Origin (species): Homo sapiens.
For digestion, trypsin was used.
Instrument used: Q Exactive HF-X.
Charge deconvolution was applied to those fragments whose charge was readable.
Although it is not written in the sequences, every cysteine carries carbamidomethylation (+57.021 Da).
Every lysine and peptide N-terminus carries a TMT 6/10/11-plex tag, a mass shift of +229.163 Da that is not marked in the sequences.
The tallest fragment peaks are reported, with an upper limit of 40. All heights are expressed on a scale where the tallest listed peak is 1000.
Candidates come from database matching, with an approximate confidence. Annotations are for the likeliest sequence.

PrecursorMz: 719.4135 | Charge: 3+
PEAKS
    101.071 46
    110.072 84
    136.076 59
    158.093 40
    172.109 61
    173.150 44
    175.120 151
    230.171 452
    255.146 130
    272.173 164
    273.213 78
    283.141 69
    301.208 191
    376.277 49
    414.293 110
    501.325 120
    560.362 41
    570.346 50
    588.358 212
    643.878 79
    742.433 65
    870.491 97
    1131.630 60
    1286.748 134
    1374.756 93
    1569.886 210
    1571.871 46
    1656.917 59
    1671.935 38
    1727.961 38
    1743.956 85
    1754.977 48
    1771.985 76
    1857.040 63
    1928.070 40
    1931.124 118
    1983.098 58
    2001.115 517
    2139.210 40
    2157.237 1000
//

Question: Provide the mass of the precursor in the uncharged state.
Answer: 2155.219 Da, calculated as (m/z − 1.00728) × 3.

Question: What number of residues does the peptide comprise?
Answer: 16 residues long.

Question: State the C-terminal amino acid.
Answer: It is arginine (R).

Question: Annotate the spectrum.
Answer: y1 175.120, y2 272.173, y9 1286.748, y9(2+) 643.878, b1 301.208, b2 414.293, b3 501.325, b4 588.358, b6 742.433, b7 870.491, b11 1571.871, b13 1771.985, y1-NH3 158.093, y2-NH3 255.146, b4-H2O 570.346, a1 273.213, a4 560.362, internal-PGQ 283.141, immonium Q 101.071, intact tag 230.171

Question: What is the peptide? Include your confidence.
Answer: ALSSPGQPSKCVTIPR (near certain)

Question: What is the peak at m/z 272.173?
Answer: For m/z 272.173, the assignment is y2: the last 2 residues (PR), charge 1+.

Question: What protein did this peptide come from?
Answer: Mothers against decapentaplegic homolog 5 (SMAD5, Q99717), residues 55 to 70.

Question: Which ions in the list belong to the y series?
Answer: y1, y2 and y9.

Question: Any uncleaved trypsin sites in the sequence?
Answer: Uncut after K10; total 1.